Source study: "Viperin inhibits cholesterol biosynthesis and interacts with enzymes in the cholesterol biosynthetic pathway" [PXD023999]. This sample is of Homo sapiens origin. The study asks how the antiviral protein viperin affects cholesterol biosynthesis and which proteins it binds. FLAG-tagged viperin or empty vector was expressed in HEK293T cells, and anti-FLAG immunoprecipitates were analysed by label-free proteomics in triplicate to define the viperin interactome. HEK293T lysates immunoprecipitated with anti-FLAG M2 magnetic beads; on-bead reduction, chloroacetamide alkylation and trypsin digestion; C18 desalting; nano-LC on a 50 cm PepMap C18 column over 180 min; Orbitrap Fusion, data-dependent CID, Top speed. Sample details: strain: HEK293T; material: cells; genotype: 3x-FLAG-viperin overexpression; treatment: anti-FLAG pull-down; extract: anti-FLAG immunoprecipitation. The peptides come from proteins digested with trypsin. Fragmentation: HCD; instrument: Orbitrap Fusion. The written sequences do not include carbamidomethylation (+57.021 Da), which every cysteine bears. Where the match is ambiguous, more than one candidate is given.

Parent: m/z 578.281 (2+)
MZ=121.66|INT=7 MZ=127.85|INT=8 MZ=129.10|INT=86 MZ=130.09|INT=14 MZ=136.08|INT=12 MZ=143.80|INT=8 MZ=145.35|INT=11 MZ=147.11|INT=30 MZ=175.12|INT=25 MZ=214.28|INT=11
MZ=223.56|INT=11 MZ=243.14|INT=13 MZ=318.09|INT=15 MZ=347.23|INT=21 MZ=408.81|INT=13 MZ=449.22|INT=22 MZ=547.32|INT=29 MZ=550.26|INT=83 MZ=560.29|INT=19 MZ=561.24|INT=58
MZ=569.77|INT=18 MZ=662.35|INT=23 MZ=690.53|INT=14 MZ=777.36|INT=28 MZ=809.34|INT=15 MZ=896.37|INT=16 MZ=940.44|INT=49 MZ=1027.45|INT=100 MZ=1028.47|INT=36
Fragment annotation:
m/z 129.10: y1-H2O+
m/z 130.09: y1-NH3+
m/z 136.08: immonium Y
m/z 147.11: y1+
m/z 347.23: y3+
m/z 547.32: y5+
m/z 569.77: precursor-NH3++
m/z 662.35: y6+
m/z 777.36: y7+
m/z 809.34: b7+
m/z 896.37: b8+
m/z 940.44: y8+
m/z 1027.45: y9+
Match: KSYDDAESLK (0.99)
Modifications: none; Monoisotopic mass: 1154.5455 Da; Matched intensity: 55%; Species: Homo sapiens; Precursor neutral mass: 1154.547 Da; Residues whose order the peaks leave open: A6-E7